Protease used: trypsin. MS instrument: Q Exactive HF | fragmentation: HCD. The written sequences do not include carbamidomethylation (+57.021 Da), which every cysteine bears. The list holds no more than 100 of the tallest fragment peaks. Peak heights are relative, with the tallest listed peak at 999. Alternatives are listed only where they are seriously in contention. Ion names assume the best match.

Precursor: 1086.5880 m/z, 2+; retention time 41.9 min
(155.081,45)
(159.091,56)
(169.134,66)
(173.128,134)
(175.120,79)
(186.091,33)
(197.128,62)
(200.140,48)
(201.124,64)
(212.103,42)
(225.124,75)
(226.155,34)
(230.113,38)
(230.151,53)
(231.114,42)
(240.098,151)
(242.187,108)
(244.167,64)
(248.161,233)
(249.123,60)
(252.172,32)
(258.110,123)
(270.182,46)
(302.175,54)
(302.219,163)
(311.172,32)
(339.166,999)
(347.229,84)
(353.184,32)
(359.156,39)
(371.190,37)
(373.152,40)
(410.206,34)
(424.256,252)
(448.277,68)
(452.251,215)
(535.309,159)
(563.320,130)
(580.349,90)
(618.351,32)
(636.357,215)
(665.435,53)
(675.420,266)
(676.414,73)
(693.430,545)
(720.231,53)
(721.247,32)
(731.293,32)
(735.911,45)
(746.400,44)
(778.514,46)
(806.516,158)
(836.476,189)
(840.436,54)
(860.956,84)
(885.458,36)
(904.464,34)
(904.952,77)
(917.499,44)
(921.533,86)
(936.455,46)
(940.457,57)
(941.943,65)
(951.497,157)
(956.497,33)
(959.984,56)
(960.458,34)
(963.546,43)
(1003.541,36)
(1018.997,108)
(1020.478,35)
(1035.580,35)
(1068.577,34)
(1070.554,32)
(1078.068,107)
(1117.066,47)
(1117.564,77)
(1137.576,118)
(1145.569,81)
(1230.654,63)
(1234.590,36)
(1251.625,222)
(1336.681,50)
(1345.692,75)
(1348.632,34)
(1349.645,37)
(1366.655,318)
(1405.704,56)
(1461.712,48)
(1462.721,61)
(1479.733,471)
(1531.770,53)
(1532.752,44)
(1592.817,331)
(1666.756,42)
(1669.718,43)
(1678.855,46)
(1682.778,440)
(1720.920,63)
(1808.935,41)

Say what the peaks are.
imm W at 159.091, SL-CO internal at 173.128, a2 at 197.128, SL internal at 201.124, b2 at 225.124, y2-H2O at 230.151, LK internal at 242.187, y2 at 248.161, a3 at 311.172, b3 at 339.166, y3 at 347.229, a4 at 424.256, y4 at 448.277, b4 at 452.251, y5 at 535.309, b5-NH3 at 563.320, b5 at 580.349, y6-H2O at 618.351, y6 at 636.357, a6 at 665.435, b6-H2O at 675.420, b6 at 693.430, a7 at 778.514, b7 at 806.516, y8 at 836.476, y15^2 at 860.956, b16-H2O^2 at 904.464, b16-NH3^2 at 904.952, y16^2 at 917.499, b8 at 921.533, y9 at 951.497, b9 at 1035.580, p-NH3^2 at 1078.068, y10 at 1137.576, y11-NH3 at 1234.590, y11 at 1251.625, b11 at 1336.681, y12-H2O at 1348.632, y12-H2O isotope at 1349.645, y12 at 1366.655, b12-H2O at 1405.704, y13-H2O at 1461.712, y13-NH3 at 1462.721, y13 at 1479.733, y14 at 1592.817, y15 at 1720.920

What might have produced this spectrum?
(pyro)-QLNLKLLDNWDSLTSTVTK
Posterior probability: 99%

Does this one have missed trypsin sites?
1 missed: after K5.

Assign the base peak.
The ion at m/z 339.166 is b3, corresponding to the first 3 residues (QLN), charge 1+.

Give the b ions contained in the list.
b2, b3, b4, b5, b6, b7, b8, b9 and b11.